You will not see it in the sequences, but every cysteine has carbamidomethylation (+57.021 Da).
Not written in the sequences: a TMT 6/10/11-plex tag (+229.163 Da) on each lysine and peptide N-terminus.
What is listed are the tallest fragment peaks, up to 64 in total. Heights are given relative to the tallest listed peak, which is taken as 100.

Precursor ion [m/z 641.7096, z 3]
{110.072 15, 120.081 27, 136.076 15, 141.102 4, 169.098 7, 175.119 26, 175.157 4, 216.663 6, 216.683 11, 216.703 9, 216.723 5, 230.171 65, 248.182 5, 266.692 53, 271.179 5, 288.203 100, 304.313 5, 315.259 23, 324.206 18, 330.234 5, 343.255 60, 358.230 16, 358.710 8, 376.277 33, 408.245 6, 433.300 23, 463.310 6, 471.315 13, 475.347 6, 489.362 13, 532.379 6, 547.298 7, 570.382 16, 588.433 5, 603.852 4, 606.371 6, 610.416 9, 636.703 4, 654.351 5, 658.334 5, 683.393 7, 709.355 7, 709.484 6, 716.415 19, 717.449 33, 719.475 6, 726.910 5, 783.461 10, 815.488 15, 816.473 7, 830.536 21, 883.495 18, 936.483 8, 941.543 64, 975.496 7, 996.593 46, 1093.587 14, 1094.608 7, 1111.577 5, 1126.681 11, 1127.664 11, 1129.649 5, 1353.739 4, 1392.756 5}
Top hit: QLVFLPYADDKR, probability 0.99
Formula: C84[13C]8H145N19[15N]2O23; Explained intensity: 34%; Cleavages seen: 8 of 11; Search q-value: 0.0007; Residues whose order the peaks leave open: P6-D9
Annotated peaks: 120.081 [F immonium] | 136.076 [Y immonium] | 175.119 [y1] | 230.171 [intact tag] | 266.692 [y2(2+)] | 324.206 [y3(2+)] | 330.234 [a1] | 358.230 [b1] | 471.315 [b2] | 532.379 [y2] | 547.298 [y7(2+)] | 570.382 [b3] | 717.449 [b4] | 726.910 [y10(2+)] | 830.536 [b5] | 1093.587 [y7] | 1353.739 [y9]

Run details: Sample origin: Rattus norvegicus. Experimental condition: material: adenohypophysis; multiplexed conditions: negative control and GnRH (gonadorelin) treated. The enzyme used for digestion was trypsin. Acquisition: HCD on Q Exactive HF.